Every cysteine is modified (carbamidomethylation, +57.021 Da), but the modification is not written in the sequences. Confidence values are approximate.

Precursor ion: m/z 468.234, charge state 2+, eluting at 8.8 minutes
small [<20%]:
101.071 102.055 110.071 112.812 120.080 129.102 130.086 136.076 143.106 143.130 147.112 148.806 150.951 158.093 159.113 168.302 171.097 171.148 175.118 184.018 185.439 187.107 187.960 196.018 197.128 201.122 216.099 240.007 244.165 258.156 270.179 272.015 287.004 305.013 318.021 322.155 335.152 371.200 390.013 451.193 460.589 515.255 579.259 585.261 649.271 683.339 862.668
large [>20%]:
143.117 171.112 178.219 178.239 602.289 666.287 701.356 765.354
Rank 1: AVVSQEM(ox)R [very strong]
Chemical formula: C37H66N12O14S; Calculated monoisotopic mass: 934.4542 Da; Explained intensity: 57%; Backbone bonds with an ion: 6 of 7; Measured neutral mass: 934.453 Da
Peak annotations: y1 (175.118) | y2 (322.155) | y3 (451.193) | y4 (579.259) | y5 (666.287) | y6 (765.354) | b2 (171.112) | b3 (270.179) | y1-NH3 (158.093) | y2-CH4SO (258.156) | y4-CH4SO (515.255) | y5-CH4SO (602.289) | y5-NH3 (649.271) | y6-CH4SO (701.356) | a2 (143.117) | immonium Q (101.071) | immonium E (102.055)

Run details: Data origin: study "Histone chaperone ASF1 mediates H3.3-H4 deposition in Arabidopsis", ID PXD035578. The origin of the sample is Arabidopsis thaliana. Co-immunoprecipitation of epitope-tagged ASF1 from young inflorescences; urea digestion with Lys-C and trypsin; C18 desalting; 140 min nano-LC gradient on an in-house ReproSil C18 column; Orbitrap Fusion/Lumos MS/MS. Experimental condition: strain: Col-0; method: IP-MS, 140 min gradient, Orbitrap. The digest was prepared with trypsin. The fragmentation method was HCD.